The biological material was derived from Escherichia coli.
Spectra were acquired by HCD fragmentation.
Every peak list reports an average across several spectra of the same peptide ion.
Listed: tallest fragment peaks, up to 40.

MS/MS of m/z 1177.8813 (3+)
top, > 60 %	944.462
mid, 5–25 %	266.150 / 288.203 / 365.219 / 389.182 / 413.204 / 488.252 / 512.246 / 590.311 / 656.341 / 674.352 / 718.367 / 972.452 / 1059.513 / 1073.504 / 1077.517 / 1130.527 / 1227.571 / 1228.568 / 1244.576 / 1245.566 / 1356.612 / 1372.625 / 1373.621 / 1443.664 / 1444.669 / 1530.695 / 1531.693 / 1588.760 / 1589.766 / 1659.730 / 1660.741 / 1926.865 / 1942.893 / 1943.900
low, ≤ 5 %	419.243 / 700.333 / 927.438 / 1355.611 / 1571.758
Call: AGYPVSVSSGATPAASNAPSVESAQN(deam)GEPEQGNMLR (confidence 85%); else AGYPVSVSSGATPAASN(deam)APSVESAQNGEPEQGNMLR (confidence 5%)
Modified residues: deamidation on N26
Molecular formula: C146H231N43O57S
Calculated monoisotopic mass: 3530.6220 Da
Share of listed intensity explained: 70%
Species: Escherichia coli
Order taken from the database: A1-P4, S6-V7, S8-T12, P13-A18, P19-V21, S23-A24, Q25-N26, P29-E30, G32-N33, L35-R36
What each peak is under the best match:
288.20 → y2
419.24 → y3
590.31 → y5
718.37 → y6
944.46 → y8
1073.50 → y9
1130.53 → y10
1373.62 → y12
1531.69 → y14
1660.74 → y15
972.45 → y18²⁺
389.18 → b4
488.25 → b5
674.35 → b7
1077.52 → b12
1588.76 → b18
927.44 → y8-NH3
1355.61 → y12-H2O
1926.87 → y18-NH3
656.34 → b7-H2O
1059.51 → b12-H2O
413.20 → internal PSVE
512.25 → internal PAASNA
1356.61 → y12-H2O isotope
1589.77 → b18 isotope